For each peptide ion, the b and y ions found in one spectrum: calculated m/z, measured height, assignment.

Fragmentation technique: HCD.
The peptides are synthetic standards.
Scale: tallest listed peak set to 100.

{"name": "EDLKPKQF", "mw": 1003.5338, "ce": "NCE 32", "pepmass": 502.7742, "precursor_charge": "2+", "ions": [[166.09,26,"y1"],[245.08,41,"b2"],[294.14,30,"y2"],[358.16,8,"b3"],[380.74,12,"y6 2+"],[420.23,17,"b7 2+"],[422.24,9,"y3"],[438.25,6,"y7 2+"],[519.29,100,"y4"],[647.39,29,"y5"],[711.40,18,"b6"],[760.47,11,"y6"],[839.46,6,"b7"],[875.50,9,"y7"]]}

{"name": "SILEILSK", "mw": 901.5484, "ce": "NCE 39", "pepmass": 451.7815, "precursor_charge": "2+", "ions": [[147.11,25,"y1"],[201.12,52,"b2"],[234.14,100,"y2"],[314.21,11,"b3"],[347.23,63,"y3"],[443.25,9,"b4"],[460.31,34,"y4"],[556.33,3,"b5"],[589.36,24,"y5"],[702.44,43,"y6"]]}

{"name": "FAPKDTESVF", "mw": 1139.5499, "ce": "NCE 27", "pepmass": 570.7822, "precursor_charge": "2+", "ions": [[166.09,100,"y1"],[219.11,25,"b2"],[265.15,15,"y2"],[461.73,18,"y8 2+"],[789.38,7,"b7"],[876.41,46,"b8"],[922.45,38,"y8"],[975.48,36,"b9"]]}

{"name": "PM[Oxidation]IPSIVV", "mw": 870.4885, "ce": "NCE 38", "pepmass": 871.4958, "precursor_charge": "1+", "ions": [[217.15,3,"y2"],[245.10,100,"b2"],[358.18,25,"b3"],[514.32,4,"y5"],[542.26,3,"b5"]]}

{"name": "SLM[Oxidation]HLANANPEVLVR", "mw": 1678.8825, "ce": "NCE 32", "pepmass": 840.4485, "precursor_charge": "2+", "ions": [[175.12,15,"y1"],[201.12,9,"b2"],[348.16,9,"b3"],[387.27,8,"y3"],[485.22,19,"b4"],[486.34,8,"y4"],[598.30,22,"b5"],[666.87,27,"y12 2+"],[669.34,11,"b6"],[712.44,24,"y6"],[740.39,12,"y13 2+"],[783.38,7,"b7"],[826.48,20,"y7"],[854.42,6,"b8"],[897.52,21,"y8"],[968.46,3,"b9"],[1011.56,41,"y9"],[1082.60,100,"y10"],[1195.68,41,"y11"],[1332.74,12,"y12"]]}